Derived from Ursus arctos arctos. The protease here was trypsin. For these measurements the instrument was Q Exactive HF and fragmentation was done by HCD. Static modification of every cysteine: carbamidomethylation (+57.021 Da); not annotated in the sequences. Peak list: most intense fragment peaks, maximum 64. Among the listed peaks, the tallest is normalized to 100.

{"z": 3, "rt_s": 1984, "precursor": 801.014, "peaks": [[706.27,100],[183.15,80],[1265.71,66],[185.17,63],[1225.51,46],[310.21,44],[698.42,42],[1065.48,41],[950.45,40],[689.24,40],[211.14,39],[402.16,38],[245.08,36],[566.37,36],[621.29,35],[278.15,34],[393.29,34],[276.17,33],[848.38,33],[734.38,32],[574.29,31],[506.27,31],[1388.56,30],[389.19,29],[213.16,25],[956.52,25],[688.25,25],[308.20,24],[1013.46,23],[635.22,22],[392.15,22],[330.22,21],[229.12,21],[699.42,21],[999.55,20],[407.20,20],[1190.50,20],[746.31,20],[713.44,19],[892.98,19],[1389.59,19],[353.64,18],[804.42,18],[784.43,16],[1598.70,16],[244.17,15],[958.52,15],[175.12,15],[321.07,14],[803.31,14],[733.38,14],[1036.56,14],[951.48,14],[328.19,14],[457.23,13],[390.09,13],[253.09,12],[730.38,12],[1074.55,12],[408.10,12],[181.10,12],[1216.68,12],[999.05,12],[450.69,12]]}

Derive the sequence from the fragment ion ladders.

At charge 3+, a precursor m/z of 801.014 gives a neutral mass of 2400.020 Da.

From a start of water plus a proton (19.018), the y ions read from the C-terminal end:
y2 278.15: +259.13 = a gap consistent with K + M
y3 407.20: +129.05 = E
y4 506.27: +99.07 = V
y5 621.29: +115.02 = D
y6 734.38: +113.09 = L/I
y8 950.45: +216.07 = a gap consistent with D + T, or E + S
y9 1065.48: +115.03 = D
y10 1225.51: +160.03 = C(+57.02)
y11 1388.56: +163.05 = Y
y13 1598.70: +210.14 = a gap consistent with L/I + P
Last y -> MH+ (whole peptide): 802.33 = residues not identified by this step

b series, N-terminal residue first, counted from a proton (1.007):
b2 321.07: +320.06 = tentatively C(+57.02) + C(+57.02)
b3 408.10: +87.03 = S
b5 635.22: +227.12 = a gap consistent with A + R, or L/I + N, or Q + V
b6 706.27: +71.05 = A
b7 803.31: +97.04 = P
b9 1013.46: +210.15 = a gap consistent with L/I + P

These singly charged ions give only part of the sequence: {320.06}S{227.12}AP{210.15}YCD{216.07}LDVE{259.13}. L is written for L/I.

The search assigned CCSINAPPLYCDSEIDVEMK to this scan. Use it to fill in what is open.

Gap 320.06 -> C(cam)C(cam) (320.061)
Gap 227.12 -> IN (227.127)
Gap 210.15 -> PL (210.137)
Gap 216.07 -> SE (216.075)
Gap 259.13 -> MK (259.135)
Peptide mass: 2400.011 Da (calculated).

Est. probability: 99%
Matched peaks: 278.15 y2 +MK, 407.20 y3 +E, 506.27 y4 +V, 621.29 y5 +D, 734.38 y6 +I, 950.45 y8 +SE, 1065.48 y9 +D, 1225.51 y10 +C, 1388.56 y11 +Y, 1598.70 y13 +PL, 848.38 y14++ +P, 321.07 b2 +CC, 408.10 b3 +S, 635.22 b5 +IN, 706.27 b6 +A, 803.31 b7 +P, 1013.46 b9 +PL, 389.19 y3-H2O, 390.09 b3-H2O, 688.25 b6-H2O, 689.24 b6-NH3, 308.20 internal PPL, 328.19 internal IDV, 457.23 internal EIDV, 746.31 internal PPLYCD